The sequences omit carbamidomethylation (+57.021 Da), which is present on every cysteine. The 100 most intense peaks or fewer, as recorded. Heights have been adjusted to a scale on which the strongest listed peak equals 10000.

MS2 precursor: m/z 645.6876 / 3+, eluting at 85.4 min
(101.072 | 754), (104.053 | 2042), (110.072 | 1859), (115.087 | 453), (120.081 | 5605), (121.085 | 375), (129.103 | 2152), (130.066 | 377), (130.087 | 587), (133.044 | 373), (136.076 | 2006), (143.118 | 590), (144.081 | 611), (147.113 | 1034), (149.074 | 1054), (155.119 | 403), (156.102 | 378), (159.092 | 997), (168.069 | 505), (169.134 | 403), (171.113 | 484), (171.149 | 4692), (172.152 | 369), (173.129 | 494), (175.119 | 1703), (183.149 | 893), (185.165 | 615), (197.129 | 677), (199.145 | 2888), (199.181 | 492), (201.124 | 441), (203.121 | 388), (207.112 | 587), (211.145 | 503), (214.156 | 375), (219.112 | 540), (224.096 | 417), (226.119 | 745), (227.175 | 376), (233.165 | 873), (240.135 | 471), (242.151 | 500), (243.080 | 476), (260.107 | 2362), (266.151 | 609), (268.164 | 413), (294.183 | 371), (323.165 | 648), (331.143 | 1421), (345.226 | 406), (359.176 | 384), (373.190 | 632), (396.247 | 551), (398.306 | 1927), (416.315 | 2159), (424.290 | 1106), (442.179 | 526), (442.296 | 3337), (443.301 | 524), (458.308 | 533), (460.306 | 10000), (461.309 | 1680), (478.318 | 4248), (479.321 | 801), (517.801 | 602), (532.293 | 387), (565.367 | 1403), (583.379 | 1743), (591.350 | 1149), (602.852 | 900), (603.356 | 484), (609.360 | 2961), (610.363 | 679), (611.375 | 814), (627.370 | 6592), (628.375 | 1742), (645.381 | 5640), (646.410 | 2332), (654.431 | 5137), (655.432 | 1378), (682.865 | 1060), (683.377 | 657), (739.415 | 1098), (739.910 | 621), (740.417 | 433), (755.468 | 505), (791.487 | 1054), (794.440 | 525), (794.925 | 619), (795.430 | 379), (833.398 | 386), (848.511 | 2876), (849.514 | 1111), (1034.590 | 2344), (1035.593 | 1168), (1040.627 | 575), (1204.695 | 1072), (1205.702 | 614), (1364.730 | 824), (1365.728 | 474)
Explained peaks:
101.072 → immonium Q
104.053 → immonium M
110.072 → immonium H
133.044 → immonium C(cam)
159.092 → immonium W
171.149 → a2
172.152 → a2 isotope
175.119 → y1
199.145 → b2
331.143 → int. LCG
345.226 → y3
359.176 → int. VMQ
373.190 → int. MQL
396.247 → y7++
458.308 → y4
517.801 → y9++
602.852 → y11++
603.356 → y11++ isotope
654.431 → y6
655.432 → y6 isotope
682.865 → y12++
739.415 → y13++
739.910 → y13++ isotope
740.417 → y13++ 2nd isotope
791.487 → y7
794.925 → y14-NH3++
795.430 → y14-NH3++ isotope
848.511 → y8
849.514 → y8 isotope
1034.590 → y9
1035.593 → y9 isotope
1204.695 → y11
1205.702 → y11 isotope
1364.730 → y12
1365.728 → y12 isotope
Possible peptides:
#1 VVMQLCGLWGHPVLAVR (prob. 0.99)
Chemical formula: C88H143N25O20S2
Share of listed intensity explained: 34%
Backbone bonds with an ion: 11 of 16
Measured neutral mass: 1934.041 Da

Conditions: The analysed material came from Homo sapiens. Recorded for this sample: material: liver tissue; method: LC-MS/MS, Q Exactive HF. Enzymatic digestion was performed using trypsin. The data were collected using HCD fragmentation.